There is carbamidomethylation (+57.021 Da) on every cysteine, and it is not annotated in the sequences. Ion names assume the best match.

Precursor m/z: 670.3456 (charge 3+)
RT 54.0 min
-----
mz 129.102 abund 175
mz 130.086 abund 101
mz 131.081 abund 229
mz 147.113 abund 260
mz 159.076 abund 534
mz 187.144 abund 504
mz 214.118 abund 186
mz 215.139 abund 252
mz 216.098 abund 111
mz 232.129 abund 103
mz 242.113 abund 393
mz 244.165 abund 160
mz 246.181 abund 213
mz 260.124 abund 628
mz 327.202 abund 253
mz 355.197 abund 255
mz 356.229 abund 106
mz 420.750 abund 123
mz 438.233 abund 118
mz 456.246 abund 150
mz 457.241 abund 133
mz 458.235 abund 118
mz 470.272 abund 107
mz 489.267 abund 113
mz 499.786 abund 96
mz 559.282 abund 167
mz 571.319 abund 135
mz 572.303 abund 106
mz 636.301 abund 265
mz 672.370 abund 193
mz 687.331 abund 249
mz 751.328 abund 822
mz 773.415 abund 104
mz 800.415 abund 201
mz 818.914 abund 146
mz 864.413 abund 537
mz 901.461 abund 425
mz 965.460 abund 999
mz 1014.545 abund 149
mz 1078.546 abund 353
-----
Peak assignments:
ion	m/z
y8	965.460
y6	751.328
b3	260.124
y7	864.413
b2	159.076
internal TL-CO	187.144
y8-CH4SO	901.461
b3-H2O	242.113
y9	1078.546
y5	636.301
y1	147.113
b4-H2O	355.197
internal TL	215.139
y6-CH4SO	687.331
a2	131.081
y2	246.181
y7-CH4SO	800.415
y1-H2O	129.102
internal TTNK[+114.0429]	559.282
b5-H2O	456.246
y9-CH4SO	1014.545
y13 2+	818.914
internal TNK[+114.0429]L	571.319
b8-H2O 2+	457.241
internal TNK[+114.0429]	458.235
y4	489.267
internal TN	216.098
internal NK[+114.0429]L	470.272
internal K[+114.0429]L	356.229
y5-CH4SO	572.303
a3	232.129
y1-NH3	130.086
Ranking:
- TGTLTTNK[+114.0429]LTIDM[+15.9949]NEVK (secure, 99%)
Modified residues: a diglycine remnant of ubiquitin on K8 and oxidation on M13; Elemental formula: C83H145N23O32S; Calculated mass: 2008.0147 Da; Precursor error: +0.1 ppm; Intensity explained: 88%; Cleavages seen: 11 of 16; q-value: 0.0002; Precursor neutral mass: 2008.015 Da; Order not fixed by the main ion series: T1-G2, T5-K8, N14-E15

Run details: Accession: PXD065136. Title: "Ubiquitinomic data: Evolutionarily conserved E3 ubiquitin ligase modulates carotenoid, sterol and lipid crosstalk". The material is from Phaffia rhodozyma. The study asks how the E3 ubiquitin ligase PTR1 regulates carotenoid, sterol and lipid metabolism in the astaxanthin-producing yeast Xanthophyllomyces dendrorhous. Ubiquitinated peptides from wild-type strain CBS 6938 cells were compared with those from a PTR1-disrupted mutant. Sample details: strain: CBS 6938; material: cells; time: 12 h culture; extract: K-ε-GG ubiquitin remnant peptide enrichment. The protein sample was treated with trypsin for digestion. Acquired on Q Exactive HF-X with HCD.